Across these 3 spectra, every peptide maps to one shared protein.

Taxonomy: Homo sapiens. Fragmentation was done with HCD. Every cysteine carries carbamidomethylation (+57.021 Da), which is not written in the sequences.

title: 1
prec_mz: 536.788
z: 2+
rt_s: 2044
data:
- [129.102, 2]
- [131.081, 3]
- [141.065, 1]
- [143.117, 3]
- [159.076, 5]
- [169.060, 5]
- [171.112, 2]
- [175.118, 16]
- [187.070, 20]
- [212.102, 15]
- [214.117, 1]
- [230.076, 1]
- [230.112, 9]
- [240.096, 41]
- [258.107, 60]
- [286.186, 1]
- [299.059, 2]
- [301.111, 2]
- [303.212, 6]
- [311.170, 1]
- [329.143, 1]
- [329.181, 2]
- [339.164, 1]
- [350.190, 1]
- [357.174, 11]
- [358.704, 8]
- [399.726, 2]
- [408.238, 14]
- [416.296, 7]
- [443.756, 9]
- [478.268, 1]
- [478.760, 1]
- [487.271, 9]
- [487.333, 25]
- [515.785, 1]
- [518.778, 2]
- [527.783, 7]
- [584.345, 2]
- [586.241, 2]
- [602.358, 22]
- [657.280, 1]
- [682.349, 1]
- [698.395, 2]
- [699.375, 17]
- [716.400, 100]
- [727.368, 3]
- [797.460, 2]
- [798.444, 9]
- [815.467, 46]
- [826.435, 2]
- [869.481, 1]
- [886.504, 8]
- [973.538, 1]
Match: [+42.0106]-GSAVNDALKR
Estimated probability: 0.99
Annotation: 175.118 = y1, 303.212 = y2, 416.296 = y3, 487.333 = y4, 602.358 = y5, 716.400 = y6, 358.704 = y6²⁺, 815.467 = y7, 408.238 = y7²⁺, 886.504 = y8, 443.756 = y8²⁺, 973.538 = y9, 487.271 = y9²⁺, 187.070 = b2, 258.107 = b3, 357.174 = b4, 586.241 = b6, 657.280 = b7, 286.186 = y2-NH3, 584.345 = y5-H2O, 698.395 = y6-H2O, 699.375 = y6-NH3, 350.190 = y6-NH3²⁺, 797.460 = y7-H2O, 798.444 = y7-NH3, 399.726 = y7-NH3²⁺, 869.481 = y8-NH3, 478.268 = y9-H2O²⁺, 478.760 = y9-NH3²⁺, 169.060 = b2-H2O, 240.096 = b3-H2O, 339.164 = b4-H2O, 159.076 = a2, 230.112 = a3, 329.181 = a4, 527.783 = p-H2O²⁺, 143.117 = int(AV-CO), 171.112 = int(AV), 214.117 = int(VN), 230.076 = int(ND), 301.111 = int(NDA), 329.143 = int(VND)

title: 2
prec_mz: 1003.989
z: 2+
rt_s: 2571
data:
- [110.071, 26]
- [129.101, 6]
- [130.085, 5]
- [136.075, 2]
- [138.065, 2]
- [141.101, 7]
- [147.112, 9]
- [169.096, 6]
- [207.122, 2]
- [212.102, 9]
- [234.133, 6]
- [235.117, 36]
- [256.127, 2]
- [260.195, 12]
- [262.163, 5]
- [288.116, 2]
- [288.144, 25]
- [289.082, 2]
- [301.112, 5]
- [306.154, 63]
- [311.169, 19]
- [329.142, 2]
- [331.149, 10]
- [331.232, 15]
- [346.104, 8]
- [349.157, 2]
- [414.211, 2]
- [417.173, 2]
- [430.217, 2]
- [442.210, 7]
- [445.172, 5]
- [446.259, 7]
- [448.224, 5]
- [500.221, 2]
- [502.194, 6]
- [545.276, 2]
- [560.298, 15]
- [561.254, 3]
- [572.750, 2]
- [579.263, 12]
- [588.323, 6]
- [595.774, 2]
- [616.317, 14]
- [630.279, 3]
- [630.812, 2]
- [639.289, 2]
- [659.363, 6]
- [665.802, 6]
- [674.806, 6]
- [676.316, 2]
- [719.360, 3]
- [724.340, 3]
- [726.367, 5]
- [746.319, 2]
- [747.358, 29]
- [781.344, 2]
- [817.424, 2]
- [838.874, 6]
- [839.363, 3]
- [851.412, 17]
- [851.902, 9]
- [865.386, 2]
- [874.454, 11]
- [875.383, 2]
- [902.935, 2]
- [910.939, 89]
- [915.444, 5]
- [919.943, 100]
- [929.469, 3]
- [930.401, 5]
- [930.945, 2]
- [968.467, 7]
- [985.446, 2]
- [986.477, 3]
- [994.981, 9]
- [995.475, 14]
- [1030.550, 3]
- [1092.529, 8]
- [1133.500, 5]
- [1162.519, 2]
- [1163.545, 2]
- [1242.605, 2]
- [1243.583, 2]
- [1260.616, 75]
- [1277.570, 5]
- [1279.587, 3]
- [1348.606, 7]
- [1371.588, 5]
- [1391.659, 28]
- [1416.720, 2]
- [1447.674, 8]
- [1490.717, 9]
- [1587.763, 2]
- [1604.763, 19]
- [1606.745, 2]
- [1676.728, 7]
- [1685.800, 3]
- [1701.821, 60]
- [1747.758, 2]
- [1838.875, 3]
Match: APHPNVMPASMGSAVNDALK
Estimated probability: 0.99
Annotation: 147.112 = y1, 260.195 = y2, 331.232 = y3, 446.259 = y4, 560.298 = y5, 659.363 = y6, 874.454 = y9, 1092.529 = y11, 1260.616 = y13, 630.812 = y13²⁺, 1391.659 = y14, 1490.717 = y15, 1604.763 = y16, 1701.821 = y17, 851.412 = y17²⁺, 1838.875 = y18, 919.943 = y18²⁺, 968.467 = y19²⁺, 169.096 = b2, 306.154 = b3, 616.317 = b6, 747.358 = b7, 915.444 = b9, 595.774 = b12²⁺, 1277.570 = b13, 639.289 = b13²⁺, 1348.606 = b14, 674.806 = b14²⁺, 1447.674 = b15, 724.340 = b15²⁺, 1676.728 = b17, 838.874 = b17²⁺, 129.101 = y1-H2O, 130.085 = y1-NH3, 1242.605 = y13-H2O, 1243.583 = y13-NH3, 910.939 = y18-H2O²⁺, 288.144 = b3-H2O, 500.221 = b5-NH3, 985.446 = b10-NH3, 630.279 = b13-H2O²⁺, 665.802 = b14-H2O²⁺, 865.386 = b18-H2O²⁺, 141.101 = a2, 588.323 = a6, 719.360 = a7, 994.981 = p-H2O²⁺, 995.475 = p-NH3²⁺, 207.122 = int(PH-CO), 212.102 = int(PN), 235.117 = int(PH), 256.127 = int(PAS), 301.112 = int(NDA), 311.169 = int(PNV), 329.142 = int(VND), 349.157 = int(HPN), 442.210 = int(PNVM), 448.224 = int(HPNV), 545.276 = int(PHPNV), 676.316 = int(PHPNVM), 110.071 = Imm-H

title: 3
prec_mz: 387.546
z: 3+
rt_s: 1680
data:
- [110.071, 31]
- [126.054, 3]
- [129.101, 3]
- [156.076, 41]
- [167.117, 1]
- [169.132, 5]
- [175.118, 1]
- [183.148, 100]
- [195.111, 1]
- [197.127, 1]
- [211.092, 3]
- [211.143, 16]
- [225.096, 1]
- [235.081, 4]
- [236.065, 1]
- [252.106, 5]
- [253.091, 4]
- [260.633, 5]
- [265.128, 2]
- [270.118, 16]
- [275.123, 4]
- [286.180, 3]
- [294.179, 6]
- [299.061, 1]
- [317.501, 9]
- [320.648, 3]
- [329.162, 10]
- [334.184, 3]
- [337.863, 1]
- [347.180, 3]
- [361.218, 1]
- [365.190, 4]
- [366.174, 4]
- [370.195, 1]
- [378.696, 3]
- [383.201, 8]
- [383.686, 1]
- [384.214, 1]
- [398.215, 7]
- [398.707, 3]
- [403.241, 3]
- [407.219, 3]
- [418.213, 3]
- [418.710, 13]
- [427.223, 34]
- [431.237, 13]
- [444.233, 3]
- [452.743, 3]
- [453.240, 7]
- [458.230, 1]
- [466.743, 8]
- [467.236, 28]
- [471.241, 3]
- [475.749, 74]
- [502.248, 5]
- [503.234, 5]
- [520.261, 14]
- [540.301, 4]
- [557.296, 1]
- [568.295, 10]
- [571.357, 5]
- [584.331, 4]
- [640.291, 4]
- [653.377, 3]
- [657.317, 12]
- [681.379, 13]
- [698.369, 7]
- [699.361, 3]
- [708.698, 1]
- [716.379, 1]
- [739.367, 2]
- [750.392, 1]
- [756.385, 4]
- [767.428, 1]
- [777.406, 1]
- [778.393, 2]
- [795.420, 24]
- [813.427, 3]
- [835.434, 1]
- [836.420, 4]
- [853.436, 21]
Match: PIPPVHHLNH
Estimated probability: 0.99
Annotation: 156.076 = y1, 270.118 = y2, 383.201 = y3, 520.261 = y4, 260.633 = y4²⁺, 657.317 = y5, 329.162 = y5²⁺, 756.385 = y6, 378.696 = y6²⁺, 853.436 = y7, 427.223 = y7²⁺, 475.749 = y8²⁺, 317.501 = y8³⁺, 211.143 = b2, 252.106 = y2-H2O, 253.091 = y2-NH3, 365.190 = y3-H2O, 366.174 = y3-NH3, 502.248 = y4-H2O, 503.234 = y4-NH3, 640.291 = y5-NH3, 320.648 = y5-NH3²⁺, 418.710 = y7-NH3²⁺, 467.236 = y8-NH3²⁺, 183.148 = a2, 167.117 = int(PP-CO), 169.132 = int(PV-CO), 195.111 = int(PP), 197.127 = int(PV), 275.123 = int(HH), 294.179 = int(PPV), 334.184 = int(PVH), 431.237 = int(PPVH), 471.241 = int(PVHH), 568.295 = int(PPVHH), 681.379 = int(PPVHHL), 698.369 = int(PVHHLN), 110.071 = Imm-H

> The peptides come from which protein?
Homeobox protein Meis2 (MEIS2, O14770).

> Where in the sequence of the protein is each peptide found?
PIPPVHHLNH (32-41), APHPNVMPASMGSAVNDALK (55-74), GSAVNDALKR (66-75).

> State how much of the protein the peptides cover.
Of 477 residues, they cover 31 (6%).